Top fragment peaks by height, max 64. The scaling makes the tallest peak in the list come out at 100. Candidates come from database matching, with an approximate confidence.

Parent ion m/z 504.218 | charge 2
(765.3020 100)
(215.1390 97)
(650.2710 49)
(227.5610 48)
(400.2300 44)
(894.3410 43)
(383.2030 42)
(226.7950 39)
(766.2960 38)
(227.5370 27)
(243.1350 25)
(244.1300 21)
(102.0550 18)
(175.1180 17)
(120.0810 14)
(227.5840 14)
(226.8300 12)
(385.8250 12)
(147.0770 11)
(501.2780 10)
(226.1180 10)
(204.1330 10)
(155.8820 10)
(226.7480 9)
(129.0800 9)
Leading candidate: LEDC[+45.9877]TPQR
Estimated confidence: confident
Could also be: none found
Modified residues: methylthio (MMTS) blocking on C4 | Chemical formula: C39H66N12O15S2 | Intensity explained: 63% | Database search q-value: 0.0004 | Stretches of unproven order: P6-Q7
Assigned peaks: 102.0550 immonium E; 175.1180 y(1); 215.1390 a(2); 226.1180 internal PQ; 243.1350 b(2); 383.2030 y(3)-NH3; 400.2300 y(3); 501.2780 y(4); 650.2710 y(5); 765.3020 y(6); 894.3410 y(7)

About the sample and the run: The sample was prepared from Homo sapiens. The sample: strain: HEK293T; material: whole-cell lysate; extract: none (whole-cell digest); pool: Control-PEROXO and HA-PEROXO cells combined, high pH fractionated. Cleaved with trypsin. The instrument used was Q Exactive HF-X.